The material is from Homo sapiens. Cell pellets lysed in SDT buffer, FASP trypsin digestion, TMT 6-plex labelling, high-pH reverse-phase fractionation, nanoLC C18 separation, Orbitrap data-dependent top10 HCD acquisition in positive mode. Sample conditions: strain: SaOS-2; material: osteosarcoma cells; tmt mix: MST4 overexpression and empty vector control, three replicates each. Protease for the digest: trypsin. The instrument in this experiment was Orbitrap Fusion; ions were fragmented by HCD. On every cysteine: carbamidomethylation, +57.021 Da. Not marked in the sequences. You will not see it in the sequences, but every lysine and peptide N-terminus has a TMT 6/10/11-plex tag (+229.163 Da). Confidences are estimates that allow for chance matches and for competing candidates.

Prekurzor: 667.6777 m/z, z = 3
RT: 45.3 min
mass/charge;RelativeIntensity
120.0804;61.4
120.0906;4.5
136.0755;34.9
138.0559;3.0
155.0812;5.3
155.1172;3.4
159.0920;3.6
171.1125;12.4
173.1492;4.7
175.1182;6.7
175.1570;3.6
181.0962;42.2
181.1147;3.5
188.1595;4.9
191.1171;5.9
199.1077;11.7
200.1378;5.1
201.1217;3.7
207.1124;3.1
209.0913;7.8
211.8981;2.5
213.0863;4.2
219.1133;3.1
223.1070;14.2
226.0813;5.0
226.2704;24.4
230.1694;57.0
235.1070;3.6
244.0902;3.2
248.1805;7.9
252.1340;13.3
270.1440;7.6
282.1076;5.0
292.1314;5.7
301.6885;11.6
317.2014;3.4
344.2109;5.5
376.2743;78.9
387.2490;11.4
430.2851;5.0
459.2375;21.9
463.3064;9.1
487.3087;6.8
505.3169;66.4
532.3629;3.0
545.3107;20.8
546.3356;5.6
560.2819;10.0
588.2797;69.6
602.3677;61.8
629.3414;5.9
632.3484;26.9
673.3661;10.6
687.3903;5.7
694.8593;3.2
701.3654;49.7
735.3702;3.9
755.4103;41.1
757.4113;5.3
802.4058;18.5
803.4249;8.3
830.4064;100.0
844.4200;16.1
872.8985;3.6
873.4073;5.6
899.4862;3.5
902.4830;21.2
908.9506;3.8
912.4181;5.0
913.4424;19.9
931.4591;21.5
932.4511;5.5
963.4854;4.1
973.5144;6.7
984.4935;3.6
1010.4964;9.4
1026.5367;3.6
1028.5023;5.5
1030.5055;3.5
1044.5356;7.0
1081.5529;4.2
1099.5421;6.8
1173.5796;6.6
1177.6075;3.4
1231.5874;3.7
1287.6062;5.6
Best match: NDEIEPTAFSYEK (prob. 98%)
PTMs: only the fixed ones
Elemental formula: C84[13C]8H139N17[15N]2O30
Matched intensity: 63%
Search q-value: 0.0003
Protein match: 1-phosphatidylinositol 4,5-bisphosphate phosphodiesterase beta-4 (PLCB4, Q15147)
Precursor neutral mass: 2000.011 Da
Stretches of unproven order: P6-T7, S10-Y11
Assigned peaks: 120.08 (Imm-F), 136.08 (Imm-Y), 171.11 (internal-PT-CO), 181.10 (internal-PT-H2O), 191.12 (internal-AF-CO), 199.11 (internal-PT), 207.11 (internal-FS-CO), 219.11 (internal-AF), 230.17 (intact tag), 235.11 (internal-FS), 252.13 (internal-PTA-H2O), 270.14 (internal-PTA), 344.21 (b1), 376.27 (y1), 459.24 (b2), 487.31 (y2-H2O), 505.32 (y2), 560.28 (a3), 588.28 (b3), 673.37 (a4), 701.37 (b4), 755.41 (y4), 802.41 (a5), 830.41 (b5), 902.48 (y5), 973.51 (y6), 1010.50 (b7-H2O), 1028.50 (b7), 1099.54 (b8)